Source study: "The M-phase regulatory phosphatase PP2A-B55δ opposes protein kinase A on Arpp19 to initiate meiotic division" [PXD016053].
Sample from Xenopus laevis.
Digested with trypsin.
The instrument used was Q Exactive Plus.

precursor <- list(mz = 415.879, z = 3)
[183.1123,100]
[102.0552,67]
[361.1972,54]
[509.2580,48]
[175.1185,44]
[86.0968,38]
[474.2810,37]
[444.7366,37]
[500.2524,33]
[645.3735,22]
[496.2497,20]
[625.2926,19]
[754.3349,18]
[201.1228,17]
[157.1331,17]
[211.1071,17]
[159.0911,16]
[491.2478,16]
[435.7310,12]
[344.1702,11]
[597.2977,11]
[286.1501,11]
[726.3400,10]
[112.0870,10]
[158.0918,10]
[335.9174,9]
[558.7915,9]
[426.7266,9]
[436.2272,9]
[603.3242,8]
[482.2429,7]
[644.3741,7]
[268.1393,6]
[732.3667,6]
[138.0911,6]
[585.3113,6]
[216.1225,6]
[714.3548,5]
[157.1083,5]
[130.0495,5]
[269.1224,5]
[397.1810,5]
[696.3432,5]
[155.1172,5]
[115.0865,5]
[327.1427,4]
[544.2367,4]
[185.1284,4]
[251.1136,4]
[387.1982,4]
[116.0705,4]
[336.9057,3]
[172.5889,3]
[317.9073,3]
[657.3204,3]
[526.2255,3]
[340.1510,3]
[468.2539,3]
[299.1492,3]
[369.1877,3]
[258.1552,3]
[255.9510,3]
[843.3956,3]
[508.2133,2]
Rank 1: EVEREELWR, 0.99
Formula: C54H84N16O18 | Calculated mass: 1244.6149 Da | Matched intensity: 66% | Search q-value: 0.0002 | Source protein: Serine/threonine protein phosphatase 2A regulatory subunit (ppp2r5b.L, Q6DFL3) | Residues: 437-445
Annotation:
86.0968  L/I immonium
102.0552  a1
112.0870  R-NH3 immonium
157.1083  y1-H2O
158.0918  y1-NH3
159.0911  W immonium
172.5889  y2-NH3^2+
175.1185  y1
201.1228  a2
211.1071  b2-H2O
258.1552  ER-CO internal
268.1393  ER-H2O internal
286.1501  ER internal
340.1510  b3-H2O
344.1702  y2-NH3
361.1972  y2
435.7310  y6-H2O^2+
436.2272  y6-NH3^2+
444.7366  y6^2+
474.2810  y3
496.2497  b4-H2O
500.2524  y7-H2O^2+
509.2580  y7^2+
544.2367  EREE internal
558.7915  y8^2+
585.3113  y4-H2O
603.3242  y4
625.2926  b5-H2O
714.3548  y5-H2O
732.3667  y5
754.3349  b6-H2O